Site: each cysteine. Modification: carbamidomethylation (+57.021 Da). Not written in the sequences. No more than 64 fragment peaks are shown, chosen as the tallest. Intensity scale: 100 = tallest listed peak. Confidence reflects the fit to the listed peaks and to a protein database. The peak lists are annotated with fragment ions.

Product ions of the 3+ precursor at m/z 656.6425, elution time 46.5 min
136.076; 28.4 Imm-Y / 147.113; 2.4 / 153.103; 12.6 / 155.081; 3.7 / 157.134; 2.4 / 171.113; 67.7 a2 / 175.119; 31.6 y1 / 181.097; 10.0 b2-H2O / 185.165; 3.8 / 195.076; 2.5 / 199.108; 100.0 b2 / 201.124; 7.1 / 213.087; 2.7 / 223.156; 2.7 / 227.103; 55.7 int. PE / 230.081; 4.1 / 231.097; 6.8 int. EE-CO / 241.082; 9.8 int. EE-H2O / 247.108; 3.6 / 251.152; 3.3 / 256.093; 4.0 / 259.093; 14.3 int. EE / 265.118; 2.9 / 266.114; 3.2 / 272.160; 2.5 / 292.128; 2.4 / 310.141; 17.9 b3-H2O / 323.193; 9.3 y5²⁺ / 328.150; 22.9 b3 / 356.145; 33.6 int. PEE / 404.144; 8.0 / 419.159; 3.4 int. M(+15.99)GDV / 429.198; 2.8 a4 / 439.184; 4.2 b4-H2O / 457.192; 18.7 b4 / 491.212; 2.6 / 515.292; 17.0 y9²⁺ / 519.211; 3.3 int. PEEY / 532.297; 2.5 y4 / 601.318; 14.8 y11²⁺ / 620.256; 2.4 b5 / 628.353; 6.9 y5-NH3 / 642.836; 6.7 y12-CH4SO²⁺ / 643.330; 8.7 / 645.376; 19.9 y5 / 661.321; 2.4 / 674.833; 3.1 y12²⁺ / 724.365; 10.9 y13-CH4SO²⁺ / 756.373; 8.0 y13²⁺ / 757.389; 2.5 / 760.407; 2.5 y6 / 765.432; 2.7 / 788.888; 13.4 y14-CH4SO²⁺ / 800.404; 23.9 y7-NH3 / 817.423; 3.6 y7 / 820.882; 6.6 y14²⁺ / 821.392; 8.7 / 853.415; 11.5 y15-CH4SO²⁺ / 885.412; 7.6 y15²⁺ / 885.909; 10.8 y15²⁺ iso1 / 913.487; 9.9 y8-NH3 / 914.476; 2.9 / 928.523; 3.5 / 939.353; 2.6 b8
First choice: TPEEYM(+15.99)GDVIGDLNSRR, probability 99%
Modifications: oxidation on M6
Molecular formula: C81H130N24O31S
Calculated mass: 1966.9055 Da
Mass error: +0.1 ppm
Intensity explained: 85%
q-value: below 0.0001
Precursor neutral mass: 1966.906 Da
Order not shown by the fragments: T1-P2, G7-D8, V9-I10, N14-R16

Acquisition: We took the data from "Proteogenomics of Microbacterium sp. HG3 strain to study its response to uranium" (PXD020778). Species sampled: Microbacterium sp. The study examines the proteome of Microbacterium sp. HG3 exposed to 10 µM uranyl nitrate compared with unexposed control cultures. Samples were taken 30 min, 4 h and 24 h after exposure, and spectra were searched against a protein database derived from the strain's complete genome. Recorded for this sample: strain: HG3. Digest: trypsin. Instrument = Q Exactive HF.